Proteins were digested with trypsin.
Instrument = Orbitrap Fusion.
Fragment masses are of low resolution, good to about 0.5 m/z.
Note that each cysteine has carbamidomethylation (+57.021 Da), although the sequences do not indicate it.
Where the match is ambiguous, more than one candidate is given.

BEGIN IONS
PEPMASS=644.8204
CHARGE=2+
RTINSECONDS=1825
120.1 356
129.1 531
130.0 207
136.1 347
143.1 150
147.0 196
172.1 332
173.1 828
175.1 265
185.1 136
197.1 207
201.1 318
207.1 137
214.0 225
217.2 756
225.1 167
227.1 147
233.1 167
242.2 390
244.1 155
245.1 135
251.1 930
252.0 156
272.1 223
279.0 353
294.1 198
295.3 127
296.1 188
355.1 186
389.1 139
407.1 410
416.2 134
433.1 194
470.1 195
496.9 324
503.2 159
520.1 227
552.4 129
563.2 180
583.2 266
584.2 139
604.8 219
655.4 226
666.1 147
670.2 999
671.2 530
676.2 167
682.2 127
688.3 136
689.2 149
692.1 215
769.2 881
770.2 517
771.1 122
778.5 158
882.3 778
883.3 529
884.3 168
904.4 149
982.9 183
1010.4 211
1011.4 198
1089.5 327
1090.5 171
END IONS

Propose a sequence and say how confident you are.
DYQLVSNFFR (confidence 0.99)

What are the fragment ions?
[(175.1, "y1+"), (583.2, "y4+"), (670.2, "y5+"), (769.2, "y6+"), (882.3, "y7+"), (1010.4, "y8+"), (279.0, "b2+"), (407.1, "b3+"), (520.1, "b4+"), (389.1, "b3-H2O+"), (689.2, "b6-NH3+"), (251.1, "a2+"), (120.1, "imm F"), (136.1, "imm Y"), (671.2, "y5+ M+1"), (770.2, "y6+ M+1"), (883.3, "y7+ M+1")]

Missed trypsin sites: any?
No missed sites.

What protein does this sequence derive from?
Transcriptional adapter 2b (Ada2b, Q8I8V0, Drosophila melanogaster), residues 231 to 240.

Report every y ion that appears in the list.
y1, y4, y5, y6, y7 and y8.